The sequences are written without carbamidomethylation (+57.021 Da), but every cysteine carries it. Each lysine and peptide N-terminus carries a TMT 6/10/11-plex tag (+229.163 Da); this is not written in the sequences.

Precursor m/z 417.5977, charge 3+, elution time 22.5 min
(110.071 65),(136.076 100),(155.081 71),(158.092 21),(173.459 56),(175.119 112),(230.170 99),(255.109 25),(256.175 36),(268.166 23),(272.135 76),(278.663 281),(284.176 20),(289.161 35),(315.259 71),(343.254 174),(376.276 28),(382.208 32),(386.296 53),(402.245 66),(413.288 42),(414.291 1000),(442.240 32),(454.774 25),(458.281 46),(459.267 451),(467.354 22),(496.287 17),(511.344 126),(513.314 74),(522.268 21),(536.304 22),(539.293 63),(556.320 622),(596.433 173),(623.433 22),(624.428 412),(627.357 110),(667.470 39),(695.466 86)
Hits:
#1 LAPIAPGINR	firm
Modified residues: only the fixed ones
Elemental formula: C54[13C]4H100N15[15N]O14
Matched intensity: 88%
Backbone bonds with an ion: 9 of 9
Source protein: Sperm microtubule inner protein 8 (SPMIP8, Q6URK8)
Location: 113-122
Taxon: Homo sapiens
Measured neutral mass: 1249.771 Da
Peak identities: 175.119 -> y1, 289.161 -> y2, 402.245 -> y3, 459.267 -> y4, 556.320 -> y5, 278.663 -> y5++, 627.357 -> y6, 454.774 -> y9++, 343.254 -> b1, 414.291 -> b2, 511.344 -> b3, 624.428 -> b4, 695.466 -> b5, 158.092 -> y1-NH3, 272.135 -> y2-NH3, 442.240 -> y4-NH3, 539.293 -> y5-NH3, 315.259 -> a1, 386.296 -> a2, 596.433 -> a4, 667.470 -> a5, 155.081 -> int PG, 268.166 -> int PGI, 382.208 -> int PGIN, 230.170 -> intact tag

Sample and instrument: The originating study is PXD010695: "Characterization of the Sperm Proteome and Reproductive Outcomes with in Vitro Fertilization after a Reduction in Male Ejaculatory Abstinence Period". The specimen is from Homo sapiens. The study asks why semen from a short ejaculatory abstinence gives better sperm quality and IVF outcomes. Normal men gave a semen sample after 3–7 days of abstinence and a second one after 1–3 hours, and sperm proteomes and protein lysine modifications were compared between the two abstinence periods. Experimental condition: material: sperm from semen; clinical group: normal. Protease: trypsin. Spectra from Orbitrap Fusion, fragmentation method HCD.